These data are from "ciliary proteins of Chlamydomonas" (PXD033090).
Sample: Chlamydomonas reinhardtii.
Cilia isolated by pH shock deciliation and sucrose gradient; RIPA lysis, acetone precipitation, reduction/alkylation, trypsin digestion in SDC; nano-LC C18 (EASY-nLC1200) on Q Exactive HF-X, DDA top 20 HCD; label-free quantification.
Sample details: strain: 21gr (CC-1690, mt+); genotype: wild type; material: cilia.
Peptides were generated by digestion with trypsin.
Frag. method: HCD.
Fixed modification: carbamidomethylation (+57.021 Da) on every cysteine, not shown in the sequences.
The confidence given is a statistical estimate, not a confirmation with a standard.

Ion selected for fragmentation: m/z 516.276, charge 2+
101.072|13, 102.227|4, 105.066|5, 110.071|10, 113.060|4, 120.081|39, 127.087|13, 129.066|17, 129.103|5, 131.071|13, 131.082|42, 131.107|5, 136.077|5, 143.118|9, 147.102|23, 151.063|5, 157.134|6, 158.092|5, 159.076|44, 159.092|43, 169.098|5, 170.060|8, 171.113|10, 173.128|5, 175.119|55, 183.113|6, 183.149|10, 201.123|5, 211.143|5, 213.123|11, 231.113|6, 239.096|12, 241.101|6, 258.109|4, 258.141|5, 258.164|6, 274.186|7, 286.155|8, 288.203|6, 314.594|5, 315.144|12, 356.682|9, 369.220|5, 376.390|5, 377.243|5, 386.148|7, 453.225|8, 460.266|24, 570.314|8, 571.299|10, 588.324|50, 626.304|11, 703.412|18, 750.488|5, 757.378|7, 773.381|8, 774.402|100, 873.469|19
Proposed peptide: SAVWQWVR [0.99]
Bonds covered: 6 of 7 | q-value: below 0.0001 | From protein: Malate synthase (MS1, Q6X898) | Residues: 462-469 | Measured neutral mass: 1030.537 Da
Peak annotations: Q immonium = 101.072, a2 = 131.082, AV-CO internal = 143.118, y1-NH3 = 158.092, b2 = 159.076, W immonium = 159.092, AV internal = 171.113, y1 = 175.119, b3 = 258.141, y2 = 274.186, y4-NH3^2 = 286.155, WQ internal = 315.144, y3 = 460.266, y4-H2O = 570.314, y4-NH3 = 571.299, y4 = 588.324, y5-NH3 = 757.378, y5 = 774.402, y6 = 873.469